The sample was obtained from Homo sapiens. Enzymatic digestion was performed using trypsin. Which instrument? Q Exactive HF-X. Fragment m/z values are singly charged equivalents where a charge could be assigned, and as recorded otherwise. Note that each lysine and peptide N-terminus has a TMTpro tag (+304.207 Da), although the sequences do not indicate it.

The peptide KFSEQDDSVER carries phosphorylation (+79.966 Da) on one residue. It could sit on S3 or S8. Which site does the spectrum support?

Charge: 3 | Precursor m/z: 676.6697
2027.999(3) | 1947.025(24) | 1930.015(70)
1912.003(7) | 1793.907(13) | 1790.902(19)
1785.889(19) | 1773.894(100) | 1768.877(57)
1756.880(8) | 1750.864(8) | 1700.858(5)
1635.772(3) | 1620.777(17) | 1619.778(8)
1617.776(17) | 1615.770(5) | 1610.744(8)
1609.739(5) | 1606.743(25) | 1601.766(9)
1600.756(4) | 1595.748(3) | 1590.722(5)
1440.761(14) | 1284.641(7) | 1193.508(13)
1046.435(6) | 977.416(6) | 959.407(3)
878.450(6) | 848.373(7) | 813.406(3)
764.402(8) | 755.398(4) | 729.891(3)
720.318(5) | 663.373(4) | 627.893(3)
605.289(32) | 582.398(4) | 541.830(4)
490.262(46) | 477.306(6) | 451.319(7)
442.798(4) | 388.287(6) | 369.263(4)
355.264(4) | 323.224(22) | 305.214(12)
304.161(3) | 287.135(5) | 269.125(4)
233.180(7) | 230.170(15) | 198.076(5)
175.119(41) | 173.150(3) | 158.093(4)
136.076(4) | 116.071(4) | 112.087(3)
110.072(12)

Agreement with y_4 at 490.262, y_5 at 605.289 and y_7 at 848.373 is found for S3 but not for S8. The site of modification is S3; the peptide is KFS[Phospho]EQDDSVER.

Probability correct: 0.99
Assignments: 175.119 y_1; 304.161 y_2; 490.262 y_4; 605.289 y_5; 720.318 y_6; 848.373 y_7; 977.416 y_8; 369.263 b_1++; 442.798 b_2++; 158.093 y_1-NH3; 287.135 y_2-NH3; 959.407 y_8-H2O; 1046.435 y_9-H3PO4; 1193.508 y_10-H3PO4; 477.306 b_3-H3PO4++; 541.830 b_4-H3PO4++; 663.373 b_6-H3PO4++; 1440.761 b_7-H3PO4; 764.402 b_8-H3PO4++; 878.450 b_10-H3PO4++; 2027.999 prec; 112.087 immonium R-NH3; 305.214 tag ion